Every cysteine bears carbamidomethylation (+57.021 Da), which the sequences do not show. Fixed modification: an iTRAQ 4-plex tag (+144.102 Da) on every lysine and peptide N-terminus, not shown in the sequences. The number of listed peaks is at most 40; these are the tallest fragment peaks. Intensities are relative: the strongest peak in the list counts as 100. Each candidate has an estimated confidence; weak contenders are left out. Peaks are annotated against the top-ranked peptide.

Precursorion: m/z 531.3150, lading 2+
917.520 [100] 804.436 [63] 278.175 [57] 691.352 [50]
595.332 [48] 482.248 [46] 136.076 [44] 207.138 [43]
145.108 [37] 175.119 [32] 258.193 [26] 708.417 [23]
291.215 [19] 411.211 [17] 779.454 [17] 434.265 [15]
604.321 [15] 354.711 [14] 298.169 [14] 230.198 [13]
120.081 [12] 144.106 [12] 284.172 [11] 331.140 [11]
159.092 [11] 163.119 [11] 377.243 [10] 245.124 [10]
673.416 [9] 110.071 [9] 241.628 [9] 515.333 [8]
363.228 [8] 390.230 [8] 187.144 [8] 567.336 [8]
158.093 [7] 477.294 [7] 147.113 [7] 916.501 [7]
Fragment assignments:
tag ion 145.108
y1-NH3 158.093
imm(W) 159.092
y1 175.119
a1 230.198
y2-NH3 245.124
b1 258.193
SGW internal 331.140
b4 515.333
y5 604.321
y6 691.352
y7 804.436
ID: LISGWVSR [0.99]
Mods: only the fixed ones | Formula: C46[13C]3H80N13[15N]O12 | Matched intensity: 32% | Cleavages seen: 5 of 7 | Source protein: Exportin-1 (Xpo1, Q6P5F9) | Precursor neutral mass: 1060.615 Da | Order not shown by the fragments: W5-S7

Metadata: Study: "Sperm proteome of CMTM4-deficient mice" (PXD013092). In terms of species, the sample is from Mus musculus. Enzymatic digestion was performed using trypsin. Which instrument? Q Exactive.